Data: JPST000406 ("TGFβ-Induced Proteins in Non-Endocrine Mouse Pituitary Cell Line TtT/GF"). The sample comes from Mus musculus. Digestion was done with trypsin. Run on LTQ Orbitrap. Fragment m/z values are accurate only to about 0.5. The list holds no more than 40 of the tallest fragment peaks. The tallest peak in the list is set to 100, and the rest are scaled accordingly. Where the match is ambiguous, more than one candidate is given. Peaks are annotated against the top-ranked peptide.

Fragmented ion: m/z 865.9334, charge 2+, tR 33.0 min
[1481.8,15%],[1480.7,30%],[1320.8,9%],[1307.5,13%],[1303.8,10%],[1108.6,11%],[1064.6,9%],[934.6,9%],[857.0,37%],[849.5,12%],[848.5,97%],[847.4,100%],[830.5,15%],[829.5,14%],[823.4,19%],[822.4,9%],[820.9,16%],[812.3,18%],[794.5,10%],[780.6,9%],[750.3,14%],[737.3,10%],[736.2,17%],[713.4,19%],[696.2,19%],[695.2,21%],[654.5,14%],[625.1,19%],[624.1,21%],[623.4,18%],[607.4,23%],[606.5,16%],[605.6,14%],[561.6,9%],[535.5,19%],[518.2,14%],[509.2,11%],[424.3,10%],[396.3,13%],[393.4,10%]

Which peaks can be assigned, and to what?
- y_4, 424.3
- y_6, 623.4
- y_8, 823.4
- y_10, 1064.6
- y_12, 1320.8
- y_13, 1480.7
- b_6, 780.6
- b_9, 1108.6
- b_11, 1307.5
- b_11++, 654.5
- y_12-NH3, 1303.8
- parent-H2O++, 857.0
- y_13 isotope, 1481.8

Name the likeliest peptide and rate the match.
HLC[Carbamidomethyl]QQLQAEQAAAEK[Label:13C(6)] (prob. 99%)